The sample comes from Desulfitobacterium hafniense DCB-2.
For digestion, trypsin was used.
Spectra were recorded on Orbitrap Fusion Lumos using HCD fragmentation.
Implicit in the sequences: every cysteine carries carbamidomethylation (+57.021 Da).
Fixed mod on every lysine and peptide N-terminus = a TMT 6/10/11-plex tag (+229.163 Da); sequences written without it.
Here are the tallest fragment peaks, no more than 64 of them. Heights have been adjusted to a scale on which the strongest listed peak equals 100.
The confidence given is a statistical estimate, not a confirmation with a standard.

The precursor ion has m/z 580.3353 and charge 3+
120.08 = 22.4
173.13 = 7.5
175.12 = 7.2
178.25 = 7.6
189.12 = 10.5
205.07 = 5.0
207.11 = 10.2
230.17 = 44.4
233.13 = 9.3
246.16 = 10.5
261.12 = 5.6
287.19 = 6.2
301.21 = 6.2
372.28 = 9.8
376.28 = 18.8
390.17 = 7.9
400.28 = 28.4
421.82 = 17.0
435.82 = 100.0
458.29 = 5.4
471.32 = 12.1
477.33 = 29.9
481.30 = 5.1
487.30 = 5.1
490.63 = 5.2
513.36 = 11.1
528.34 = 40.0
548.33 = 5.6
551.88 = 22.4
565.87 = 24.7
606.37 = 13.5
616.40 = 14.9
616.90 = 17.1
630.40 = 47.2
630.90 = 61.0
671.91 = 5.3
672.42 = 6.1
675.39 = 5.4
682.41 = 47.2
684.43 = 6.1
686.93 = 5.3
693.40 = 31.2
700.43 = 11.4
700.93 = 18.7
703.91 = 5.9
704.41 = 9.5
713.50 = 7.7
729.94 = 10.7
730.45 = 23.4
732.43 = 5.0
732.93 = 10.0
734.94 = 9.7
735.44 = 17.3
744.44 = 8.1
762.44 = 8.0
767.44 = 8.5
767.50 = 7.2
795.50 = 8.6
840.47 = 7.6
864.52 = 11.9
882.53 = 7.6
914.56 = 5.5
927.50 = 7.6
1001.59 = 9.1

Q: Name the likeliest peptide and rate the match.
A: GLIKPYEM(ox)GSIG (99%)

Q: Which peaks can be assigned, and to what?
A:
y2: 189.12
cleaved tag: 230.17
b1: 287.19
a2: 372.28
internal-PYE: 390.17
b2: 400.28
b4^2: 435.82
b3: 513.36
b6^2: 565.87
b7^2: 630.40
b7^2+i: 630.90
b8^2: 703.91
b8^2+i: 704.41
b9^2: 732.43

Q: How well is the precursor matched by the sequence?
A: By calculation the m/z is 580.3320, which means an error of +5.7 ppm.

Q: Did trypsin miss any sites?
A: Missed cleavages: none.

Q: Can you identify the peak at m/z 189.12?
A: At m/z 189.12 the ion is y2, which denotes the last 2 residues (IG), charge 1+.

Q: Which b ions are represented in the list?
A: b1, b2, b3, b4, b6, b7, b8 and b9.